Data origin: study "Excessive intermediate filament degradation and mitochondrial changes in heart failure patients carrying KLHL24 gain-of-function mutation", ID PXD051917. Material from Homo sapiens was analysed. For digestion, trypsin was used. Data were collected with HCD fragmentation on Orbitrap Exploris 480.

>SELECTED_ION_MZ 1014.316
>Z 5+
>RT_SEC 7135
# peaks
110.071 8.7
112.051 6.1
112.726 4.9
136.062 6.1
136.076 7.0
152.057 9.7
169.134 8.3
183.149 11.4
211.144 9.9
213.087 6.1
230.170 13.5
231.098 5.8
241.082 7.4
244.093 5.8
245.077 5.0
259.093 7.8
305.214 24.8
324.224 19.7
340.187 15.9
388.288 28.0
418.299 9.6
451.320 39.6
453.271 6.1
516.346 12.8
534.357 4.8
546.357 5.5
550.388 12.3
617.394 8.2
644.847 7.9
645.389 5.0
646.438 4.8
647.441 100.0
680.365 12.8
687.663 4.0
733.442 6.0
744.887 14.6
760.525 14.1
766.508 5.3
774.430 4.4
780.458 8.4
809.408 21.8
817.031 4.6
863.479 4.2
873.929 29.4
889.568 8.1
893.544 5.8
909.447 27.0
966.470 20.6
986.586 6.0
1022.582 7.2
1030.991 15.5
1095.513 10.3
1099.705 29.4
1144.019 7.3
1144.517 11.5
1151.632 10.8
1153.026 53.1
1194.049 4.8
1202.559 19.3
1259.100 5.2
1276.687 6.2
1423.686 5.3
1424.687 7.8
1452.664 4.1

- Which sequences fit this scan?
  {"(+304.21)-LQAYLEEHAEEEANEEDVLGDETEEEETK(+304.21)PIELPVK(+304.21)": "high, 99%"}

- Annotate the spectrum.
  imm(H): 110.07
imm(Y): 136.08
internal PI-CO: 183.15
internal PI: 211.14
internal ET-H2O: 213.09
internal ET: 231.10
internal EE-H2O: 241.08
internal NE: 244.09
internal ED: 245.08
internal EE: 259.09
tag ion: 305.21
y3^2: 324.22
internal PIE: 340.19
b1: 418.30
y1: 451.32
internal PIEL: 453.27
internal TK(+304.21)-H2O: 516.35
internal TK(+304.21): 534.36
b2: 546.36
y2: 550.39
b3: 617.39
b8^2: 644.85
y3: 647.44
b9^2: 680.37
b10^2: 744.89
y4: 760.53
y8^2: 766.51
b4: 780.46
b11^2: 809.41
y9^2: 817.03
b12^2: 873.93
y5: 889.57
b5: 893.54
b13^2: 909.45
b14^2: 966.47
b6: 1022.58
b15^2: 1030.99
b16^2: 1095.51
y7: 1099.71
b17-H2O^2: 1144.02
b17-NH3^2: 1144.52
b7: 1151.63
b17^2: 1153.03
b18-NH3^2: 1194.05
b18^2: 1202.56
b19^2: 1259.10